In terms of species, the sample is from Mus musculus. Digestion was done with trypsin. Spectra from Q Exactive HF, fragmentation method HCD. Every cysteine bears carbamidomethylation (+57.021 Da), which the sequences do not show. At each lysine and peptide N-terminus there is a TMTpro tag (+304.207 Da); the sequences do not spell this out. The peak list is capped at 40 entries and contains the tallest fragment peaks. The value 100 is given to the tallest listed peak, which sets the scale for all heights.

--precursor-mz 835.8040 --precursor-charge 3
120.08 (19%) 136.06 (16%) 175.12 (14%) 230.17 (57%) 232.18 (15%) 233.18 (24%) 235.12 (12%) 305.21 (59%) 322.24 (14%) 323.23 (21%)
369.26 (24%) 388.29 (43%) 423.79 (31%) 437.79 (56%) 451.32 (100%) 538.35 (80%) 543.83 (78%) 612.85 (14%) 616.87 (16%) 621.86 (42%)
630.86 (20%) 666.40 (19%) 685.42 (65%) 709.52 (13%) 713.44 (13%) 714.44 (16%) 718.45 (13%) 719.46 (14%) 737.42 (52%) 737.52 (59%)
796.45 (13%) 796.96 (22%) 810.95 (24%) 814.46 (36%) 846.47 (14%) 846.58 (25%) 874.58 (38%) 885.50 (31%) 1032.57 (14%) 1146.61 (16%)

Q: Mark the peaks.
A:
- 451.32: y1
- 538.35: y2
- 543.83: b4^2
- 685.42: y3
- 737.52: b1
- 305.21: intact tag
- 437.79: b2^2
- 737.42: b8^2
- 621.86: b6-18^2
- 874.58: b2
- 814.46: y4
- 885.50: y5
- 846.58: a2
- 369.26: b1^2
- 810.95: b9^2
- 630.86: b6^2
- 120.08: immonium F
- 1146.61: y7
- 846.47: b10^2
- 1032.57: y6
- 796.45: y4-18
- 709.52: a1
- 235.12: internal HP

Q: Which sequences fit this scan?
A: KHPDSSVNFAEFSK
Probability: 99%
Not ruled out: none close

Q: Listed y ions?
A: y1, y2, y3, y4, y5, y6 and y7.

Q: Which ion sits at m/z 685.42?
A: The signal at m/z 685.42 is annotated y3: the last 3 residues (FSK), charge 1+.